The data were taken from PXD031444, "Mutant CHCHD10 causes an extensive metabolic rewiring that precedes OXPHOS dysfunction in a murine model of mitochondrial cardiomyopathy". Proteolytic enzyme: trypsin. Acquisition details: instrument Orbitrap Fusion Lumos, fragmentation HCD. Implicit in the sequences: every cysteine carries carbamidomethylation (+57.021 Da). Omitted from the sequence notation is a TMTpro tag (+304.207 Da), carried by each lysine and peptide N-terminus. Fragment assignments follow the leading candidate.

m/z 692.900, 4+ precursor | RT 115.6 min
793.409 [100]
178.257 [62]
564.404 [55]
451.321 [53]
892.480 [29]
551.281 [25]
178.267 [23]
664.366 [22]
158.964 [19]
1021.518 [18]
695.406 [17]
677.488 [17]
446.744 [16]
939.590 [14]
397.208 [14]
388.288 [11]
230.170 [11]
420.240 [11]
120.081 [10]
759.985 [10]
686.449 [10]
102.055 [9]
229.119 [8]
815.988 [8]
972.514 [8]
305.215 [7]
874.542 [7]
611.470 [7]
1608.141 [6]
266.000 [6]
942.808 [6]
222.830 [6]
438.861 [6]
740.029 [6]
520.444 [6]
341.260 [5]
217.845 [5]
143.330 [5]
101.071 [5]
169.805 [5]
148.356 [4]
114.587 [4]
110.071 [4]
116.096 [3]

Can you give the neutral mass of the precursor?
2767.571 Da = 4 × (m/z − 1.00728).

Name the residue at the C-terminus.
Lysine, K.

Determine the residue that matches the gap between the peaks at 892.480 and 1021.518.
The two peaks differ by 129.038; this matches glutamate (E), residue mass 129.043.

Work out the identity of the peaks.
451.321 -> y1 +K, 564.404 -> y2 +L, 677.488 -> y3 +L, 939.590 -> y5 +DF, 686.449 -> y6(2+) +K, 759.985 -> y7(2+) +F, 874.542 -> y9(2+) +TQ, 420.240 -> b1 +D, 551.281 -> b2 +M, 664.366 -> b3 +I, 793.409 -> b4 +E, 892.480 -> b5 +V, 1021.518 -> b6 +E, 229.119 -> int EV, 695.406 -> int FKD, 101.071 -> imm(Q), 102.055 -> imm(E), 120.081 -> imm(F), 305.215 -> tag ion

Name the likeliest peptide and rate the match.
{"DMIEVETQFKDFLLK": "almost certain, 99%"}

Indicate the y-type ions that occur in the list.
y1, y2, y3, y5, y6, y7 and y9.